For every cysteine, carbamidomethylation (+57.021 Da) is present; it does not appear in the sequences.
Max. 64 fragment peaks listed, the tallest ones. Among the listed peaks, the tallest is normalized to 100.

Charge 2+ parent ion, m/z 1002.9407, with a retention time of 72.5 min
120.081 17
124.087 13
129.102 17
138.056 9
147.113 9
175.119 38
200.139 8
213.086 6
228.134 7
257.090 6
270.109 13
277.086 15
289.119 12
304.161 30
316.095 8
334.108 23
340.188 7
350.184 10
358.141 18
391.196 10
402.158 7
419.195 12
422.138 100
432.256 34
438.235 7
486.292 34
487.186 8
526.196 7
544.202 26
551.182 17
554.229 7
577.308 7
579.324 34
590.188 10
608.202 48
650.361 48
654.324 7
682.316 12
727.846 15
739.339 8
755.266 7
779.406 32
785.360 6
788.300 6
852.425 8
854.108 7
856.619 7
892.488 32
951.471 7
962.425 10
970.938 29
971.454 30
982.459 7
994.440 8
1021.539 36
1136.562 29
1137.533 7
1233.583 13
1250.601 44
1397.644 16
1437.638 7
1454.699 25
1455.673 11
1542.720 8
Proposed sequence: (pyro)-QYM(ox)EGFNDELEAFKER (very strong, 99%)
Modified residues: cyclisation to pyroglutamate on the N-terminus and oxidation on M3; Chemical formula: C88H125N21O31S; Intensity explained: 66%; Bonds covered: 13 of 15; Protein match: Hsp90 co-chaperone Cdc37 (CDC37, Q16543); Taxon: Homo sapiens; Measured neutral mass: 2003.867 Da; Residues whose order the peaks leave open: Q1-M3
Fragment ions: 175.119 -> y1+; 304.161 -> y2+; 432.256 -> y3+; 579.324 -> y4+; 650.361 -> y5+; 779.406 -> y6+; 892.488 -> y7+; 1021.539 -> y8+; 1136.562 -> y9+; 1250.601 -> y10+; 1454.699 -> y12+; 727.846 -> y12++; 422.138 -> b3+; 551.182 -> b4+; 608.202 -> b5+; 755.266 -> b6+; 1233.583 -> y10-NH3+; 257.090 -> b2-H2O+; 358.141 -> b3-CH4SO+; 544.202 -> b5-CH4SO+; 590.188 -> b5-H2O+; 970.938 -> parent-CH4SO++; 277.086 -> internal-M(ox)E; 316.095 -> internal-M(ox)EG-H2O; 334.108 -> internal-M(ox)EG; 120.081 -> imm F

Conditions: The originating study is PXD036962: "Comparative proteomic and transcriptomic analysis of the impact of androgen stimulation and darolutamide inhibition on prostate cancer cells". The specimen is from Homo sapiens. Conditions of this sample: strain: VCaP; material: prostate cancer cell line. Proteolysis was carried out with trypsin. The measurements used Q Exactive Plus as the mass spectrometer and HCD for fragmentation.